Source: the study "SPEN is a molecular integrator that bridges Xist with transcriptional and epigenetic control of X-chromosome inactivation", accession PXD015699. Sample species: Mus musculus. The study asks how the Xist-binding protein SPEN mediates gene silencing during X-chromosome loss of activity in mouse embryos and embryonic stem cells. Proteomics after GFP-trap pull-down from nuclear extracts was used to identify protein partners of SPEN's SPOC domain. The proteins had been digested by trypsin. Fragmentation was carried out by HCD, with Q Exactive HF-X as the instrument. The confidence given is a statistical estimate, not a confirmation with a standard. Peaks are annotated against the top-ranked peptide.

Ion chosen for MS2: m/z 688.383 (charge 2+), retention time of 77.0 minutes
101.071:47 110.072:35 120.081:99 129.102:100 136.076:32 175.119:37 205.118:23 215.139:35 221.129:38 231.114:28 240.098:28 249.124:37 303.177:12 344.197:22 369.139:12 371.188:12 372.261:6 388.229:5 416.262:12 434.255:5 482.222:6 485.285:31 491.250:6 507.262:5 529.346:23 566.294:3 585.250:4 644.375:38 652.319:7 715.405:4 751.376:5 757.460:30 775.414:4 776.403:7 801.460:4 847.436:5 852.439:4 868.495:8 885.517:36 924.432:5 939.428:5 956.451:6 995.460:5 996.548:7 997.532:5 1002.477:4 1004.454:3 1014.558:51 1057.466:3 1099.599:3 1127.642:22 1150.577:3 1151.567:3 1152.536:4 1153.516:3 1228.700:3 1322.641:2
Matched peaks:
| m/z | ion |
|---|---|
| 175.12 | y1 +R |
| 303.18 | y2 +Q |
| 416.26 | y3 +L |
| 529.35 | y4 +L |
| 644.38 | y5 +D |
| 757.46 | y6 +I |
| 885.52 | y7 +Q |
| 1014.56 | y8 +E |
| 1127.64 | y9 +I |
| 1228.70 | y10 +T |
| 249.12 | b2 +FT |
| 491.25 | b4 +IE |
| 868.50 | y7-NH3 |
| 434.26 | y7-H2O(2+) |
| 996.55 | y8-H2O |
| 997.53 | y8-NH3 |
| 231.11 | b2-H2O |
| 344.20 | b3-H2O |
| 221.13 | a2 |
| 215.14 | internal TI |
| 101.07 | imm(Q) |
| 120.08 | imm(F) |
Matches:
* FTIEQIDLLQR | 99%
Formula: C62H102N16O19
Share of listed intensity explained: 61%
Bond coverage: 10 of 10
Protein match: Homeobox-containing protein 1 (Hmbox1, Q8BJA3)
Location: 22-32